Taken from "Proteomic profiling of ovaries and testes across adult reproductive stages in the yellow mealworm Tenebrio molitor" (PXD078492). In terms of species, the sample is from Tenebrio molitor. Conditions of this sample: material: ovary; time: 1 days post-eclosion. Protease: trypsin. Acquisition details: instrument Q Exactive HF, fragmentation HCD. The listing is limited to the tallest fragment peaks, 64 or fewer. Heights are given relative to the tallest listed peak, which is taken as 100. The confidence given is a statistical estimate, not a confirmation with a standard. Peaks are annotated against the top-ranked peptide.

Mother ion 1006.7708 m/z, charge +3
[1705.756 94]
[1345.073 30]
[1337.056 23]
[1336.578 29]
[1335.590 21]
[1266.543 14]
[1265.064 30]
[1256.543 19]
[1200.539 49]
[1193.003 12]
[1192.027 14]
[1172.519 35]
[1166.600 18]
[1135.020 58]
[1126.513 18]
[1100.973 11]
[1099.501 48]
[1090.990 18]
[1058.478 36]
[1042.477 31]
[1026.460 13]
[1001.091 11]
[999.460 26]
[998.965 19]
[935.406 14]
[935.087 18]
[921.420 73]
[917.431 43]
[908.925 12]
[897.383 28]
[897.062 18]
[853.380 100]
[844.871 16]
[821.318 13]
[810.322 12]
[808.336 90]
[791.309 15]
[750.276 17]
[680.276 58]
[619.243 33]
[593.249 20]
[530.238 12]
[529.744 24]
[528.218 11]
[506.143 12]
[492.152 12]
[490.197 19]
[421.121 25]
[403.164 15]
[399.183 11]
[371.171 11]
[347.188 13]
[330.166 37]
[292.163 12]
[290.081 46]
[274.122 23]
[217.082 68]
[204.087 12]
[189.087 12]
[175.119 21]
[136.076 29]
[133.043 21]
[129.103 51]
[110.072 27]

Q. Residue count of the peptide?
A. 25 residues.

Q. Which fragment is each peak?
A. 175.12 y1 +R, 593.25 y5, 680.28 y6 +S, 808.34 y7 +Q, 921.42 y8 +L, 1058.48 y9 +H, 529.74 y9(2+), 1172.52 y10 +N, 1335.59 y11 +Y, 1705.76 y14 +PC(+57.02)L, 853.38 y14(2+), 917.43 y15(2+) +K, 998.97 y16(2+) +Y, 1042.48 y17(2+) +S, 1099.50 y18(2+) +N, 1135.02 y19(2+) +A, 1200.54 y20(2+) +M, 1265.06 y21(2+) +E, 1345.07 y22(2+) +C(+57.02), 217.08 b2 +TD, 330.17 b3 +I, 490.20 b4 +C(+57.02), 619.24 b5 +E, 750.28 b6 +M, 821.32 b7 +A, 1337.06 b22(2+), 791.31 y7-17, 844.87 y14-17(2+), 908.93 y15-17(2+), 1090.99 y18-17(2+), 1126.51 y19-17(2+), 1192.03 y20-17(2+), 1256.54 y21-17(2+), 1336.58 y22-17(2+), 189.09 a2, 1001.09 precursor-17(3+), 274.12 IC(+57.02) internal, 290.08 C(+57.02)E internal, 403.16 IC(+57.02)E internal, 421.12 C(+57.02)EM internal, 110.07 H immonium, 133.04 C(cam) immonium, 136.08 Y immonium, 999.46 y16(2+) M+1

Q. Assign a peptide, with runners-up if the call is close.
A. TDIC(+57.02)EMANSYKPC(+57.02)LYNHLQSSC(+57.02)GNR (confident, 99%)

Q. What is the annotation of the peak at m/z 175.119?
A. m/z 175.119, ion y1, the last residue (R), charge 1+.

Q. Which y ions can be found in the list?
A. y1, y5, y6, y7, y8, y9, y10, y11, y14, y15, y16, y17, y18, y19, y20, y21 and y22.

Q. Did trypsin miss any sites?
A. No site was missed.

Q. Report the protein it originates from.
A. Uncharacterized protein (GEV33_000529, A0A8J6LKS9), residues 32 to 56.